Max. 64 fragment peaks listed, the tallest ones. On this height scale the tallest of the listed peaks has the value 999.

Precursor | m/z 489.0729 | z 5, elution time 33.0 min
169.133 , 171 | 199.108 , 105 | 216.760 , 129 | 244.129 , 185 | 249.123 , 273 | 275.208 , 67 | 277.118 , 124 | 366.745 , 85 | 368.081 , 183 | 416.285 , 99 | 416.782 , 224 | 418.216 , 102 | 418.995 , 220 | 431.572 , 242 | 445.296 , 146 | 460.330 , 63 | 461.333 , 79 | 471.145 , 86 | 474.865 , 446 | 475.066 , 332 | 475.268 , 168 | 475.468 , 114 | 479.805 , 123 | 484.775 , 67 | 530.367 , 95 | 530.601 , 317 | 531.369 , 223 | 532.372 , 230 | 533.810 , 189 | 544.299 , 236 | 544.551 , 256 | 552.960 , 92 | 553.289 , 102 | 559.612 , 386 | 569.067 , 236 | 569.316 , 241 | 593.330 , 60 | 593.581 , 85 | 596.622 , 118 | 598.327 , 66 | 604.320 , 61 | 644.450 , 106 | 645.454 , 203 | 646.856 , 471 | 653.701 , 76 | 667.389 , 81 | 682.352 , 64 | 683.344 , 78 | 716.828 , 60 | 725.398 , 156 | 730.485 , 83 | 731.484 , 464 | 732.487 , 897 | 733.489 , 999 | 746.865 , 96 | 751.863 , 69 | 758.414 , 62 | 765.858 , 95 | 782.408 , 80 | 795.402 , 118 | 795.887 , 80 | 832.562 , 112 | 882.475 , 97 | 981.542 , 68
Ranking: {"APVSQPRVDAKPEVQSQPPRVR": 0.90}
PTMs: none; Chemical formula: C105H177N35O32; Error: -0.7 ppm; Bonds covered: 8 of 21; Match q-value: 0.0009; Protein match: Ras GTPase-activating protein-binding protein 2 (G3bp2, P97379); Organism: Mus musculus; Order not fixed by the main ion series: S4-Q5, P6-R7, V8-K11, V14-R22
Peaks accounted for: 533.810 y9(2+); 598.327 y10(2+); 646.856 y11(2+); 431.572 y11(3+); 569.316 y15(3+); 653.701 y17(3+); 725.398 y19(3+); 758.414 y20(3+); 474.865 y21(5+); 475.268 y8-H2O(2+); 475.066 y21(5+) iso1

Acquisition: Origin (species): Mus musculus. Recorded for this sample: strain: NRAS-mutated mouse melanoma cells; material: cultured melanoma cells; medium: HAM F-12 with 10% fetal bovine serum; extract: anti-ARAF immunoprecipitation, on-bead tryptic digest. The protein sample was treated with trypsin for digestion. Mass spectrometer: Q Exactive HF-X. Fragmentation method: HCD.